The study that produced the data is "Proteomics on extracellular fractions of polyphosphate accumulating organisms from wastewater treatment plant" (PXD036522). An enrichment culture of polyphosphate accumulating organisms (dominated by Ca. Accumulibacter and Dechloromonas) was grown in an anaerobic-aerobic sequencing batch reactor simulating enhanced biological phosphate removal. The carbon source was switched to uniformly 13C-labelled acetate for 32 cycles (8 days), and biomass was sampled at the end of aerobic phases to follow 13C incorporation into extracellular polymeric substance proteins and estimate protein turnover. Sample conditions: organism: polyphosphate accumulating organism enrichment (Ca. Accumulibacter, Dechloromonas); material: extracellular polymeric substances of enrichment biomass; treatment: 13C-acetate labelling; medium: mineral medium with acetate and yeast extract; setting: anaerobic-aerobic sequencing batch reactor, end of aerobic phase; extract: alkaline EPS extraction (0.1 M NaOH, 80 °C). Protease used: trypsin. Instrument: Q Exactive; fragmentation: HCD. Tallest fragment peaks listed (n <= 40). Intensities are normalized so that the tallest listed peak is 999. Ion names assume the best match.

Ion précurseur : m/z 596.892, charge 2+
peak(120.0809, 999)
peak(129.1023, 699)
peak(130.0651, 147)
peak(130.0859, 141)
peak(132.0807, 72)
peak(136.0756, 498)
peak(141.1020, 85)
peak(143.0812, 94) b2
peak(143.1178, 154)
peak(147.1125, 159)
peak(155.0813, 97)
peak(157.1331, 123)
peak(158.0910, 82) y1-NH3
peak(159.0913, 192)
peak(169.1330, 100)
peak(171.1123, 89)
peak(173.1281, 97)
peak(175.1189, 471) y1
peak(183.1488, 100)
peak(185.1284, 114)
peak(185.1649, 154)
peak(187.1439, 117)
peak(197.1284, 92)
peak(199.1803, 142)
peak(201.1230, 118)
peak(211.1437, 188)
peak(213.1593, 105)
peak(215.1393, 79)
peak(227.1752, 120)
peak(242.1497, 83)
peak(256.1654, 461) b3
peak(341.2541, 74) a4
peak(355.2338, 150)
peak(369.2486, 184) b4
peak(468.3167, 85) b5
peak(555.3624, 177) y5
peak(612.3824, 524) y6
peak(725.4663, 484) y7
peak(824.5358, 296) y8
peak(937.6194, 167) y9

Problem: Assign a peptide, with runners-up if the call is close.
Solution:
- AAILVLGPLVAR: 99%

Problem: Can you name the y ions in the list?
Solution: y1, y5, y6, y7, y8 and y9.

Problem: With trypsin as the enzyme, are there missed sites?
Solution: The peptide contains none.

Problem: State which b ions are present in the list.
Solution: b2, b3, b4 and b5.